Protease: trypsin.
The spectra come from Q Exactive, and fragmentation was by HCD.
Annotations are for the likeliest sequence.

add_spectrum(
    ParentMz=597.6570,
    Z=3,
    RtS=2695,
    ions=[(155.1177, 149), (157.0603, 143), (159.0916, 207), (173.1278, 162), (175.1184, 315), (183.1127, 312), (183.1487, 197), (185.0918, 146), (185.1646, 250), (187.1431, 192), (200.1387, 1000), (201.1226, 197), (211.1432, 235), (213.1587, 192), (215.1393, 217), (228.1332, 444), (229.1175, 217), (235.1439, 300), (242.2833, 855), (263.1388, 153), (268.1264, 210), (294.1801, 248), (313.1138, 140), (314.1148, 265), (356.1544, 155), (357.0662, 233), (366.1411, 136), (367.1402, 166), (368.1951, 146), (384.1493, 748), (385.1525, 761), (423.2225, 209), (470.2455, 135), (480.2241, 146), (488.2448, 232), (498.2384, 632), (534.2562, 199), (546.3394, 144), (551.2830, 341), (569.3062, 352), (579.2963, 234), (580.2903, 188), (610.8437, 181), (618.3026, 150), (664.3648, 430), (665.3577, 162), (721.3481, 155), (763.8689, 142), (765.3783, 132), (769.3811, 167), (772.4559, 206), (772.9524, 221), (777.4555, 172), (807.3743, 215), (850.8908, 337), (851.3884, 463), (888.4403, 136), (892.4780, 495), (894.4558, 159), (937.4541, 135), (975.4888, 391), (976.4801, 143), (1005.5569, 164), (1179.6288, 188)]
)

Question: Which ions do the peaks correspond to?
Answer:
200.1387 a2
892.4780 y7
228.1332 b2
664.3648 y5
551.2830 y4
294.1801 y2
423.2225 y3
534.2562 y4-NH3
1179.6288 y10
777.4555 y6
769.3811 b8-NH3
1005.5569 y8

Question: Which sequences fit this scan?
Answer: NLPSTVSSLDILQEFK
Assignment confidence: secure

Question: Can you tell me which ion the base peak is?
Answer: The signal at m/z 200.1387 corresponds to a2, namely the first 2 residues (NL), charge 1+, minus CO.

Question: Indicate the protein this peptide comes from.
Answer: G3BP-like protein (LOC104238074, A0A1U7XM06, Nicotiana sylvestris), residues 340 to 355; the same sequence is also encoded elsewhere (other genes: 2).